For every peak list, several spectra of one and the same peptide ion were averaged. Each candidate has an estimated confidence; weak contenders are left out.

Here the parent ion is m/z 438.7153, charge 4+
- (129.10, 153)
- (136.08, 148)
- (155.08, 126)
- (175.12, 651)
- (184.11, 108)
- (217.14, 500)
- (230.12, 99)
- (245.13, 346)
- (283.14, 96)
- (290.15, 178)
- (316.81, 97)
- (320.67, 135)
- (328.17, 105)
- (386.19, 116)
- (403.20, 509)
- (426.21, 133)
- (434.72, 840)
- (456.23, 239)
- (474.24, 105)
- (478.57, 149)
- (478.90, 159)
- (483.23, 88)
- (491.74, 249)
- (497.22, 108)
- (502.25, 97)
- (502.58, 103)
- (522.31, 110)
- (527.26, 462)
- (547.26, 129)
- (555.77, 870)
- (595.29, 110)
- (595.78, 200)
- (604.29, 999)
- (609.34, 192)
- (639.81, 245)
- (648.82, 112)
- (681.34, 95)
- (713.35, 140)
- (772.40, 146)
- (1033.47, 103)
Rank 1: AGTPFAPGANPMHGRDR (almost certain)
PTMs: none | Theoretical neutral mass: 1750.8322 Da | Taxon: Escherichia coli | Stretches of unproven order: A1-T3, H13-R15
Annotated peaks:
- (129.10, 153) = unknown
- (136.08, 148) = unknown
- (155.08, 126) = internal PG
- (175.12, 651) = y1
- (184.11, 108) = unknown
- (217.14, 500) = internal PF-CO
- (230.12, 99) = b3
- (245.13, 346) = internal PF
- (283.14, 96) = internal ANP
- (290.15, 178) = y2
- (316.81, 97) = unknown
- (320.67, 135) = y5 2+
- (328.17, 105) = unknown
- (386.19, 116) = y6 2+
- (403.20, 509) = y11 3+
- (426.21, 133) = y7-NH3 2+
- (434.72, 840) = y7 2+
- (456.23, 239) = b5-H2O
- (474.24, 105) = b5
- (478.57, 149) = unknown
- (478.90, 159) = unknown
- (483.23, 88) = y8-NH3 2+
- (491.74, 249) = y8 2+
- (497.22, 108) = unknown
- (502.25, 97) = unknown
- (502.58, 103) = unknown
- (522.31, 110) = unknown
- (527.26, 462) = y9 2+
- (547.26, 129) = y10-NH3 2+
- (555.77, 870) = y10 2+
- (595.29, 110) = y11-H2O 2+
- (595.78, 200) = y11-NH3 2+
- (604.29, 999) = y11 2+
- (609.34, 192) = unknown
- (639.81, 245) = y12 2+
- (648.82, 112) = unknown
- (681.34, 95) = b8-H2O
- (713.35, 140) = y13 2+
- (772.40, 146) = unknown
- (1033.47, 103) = unknown

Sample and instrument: The material is from Escherichia coli. MS/MS fragmentation: HCD.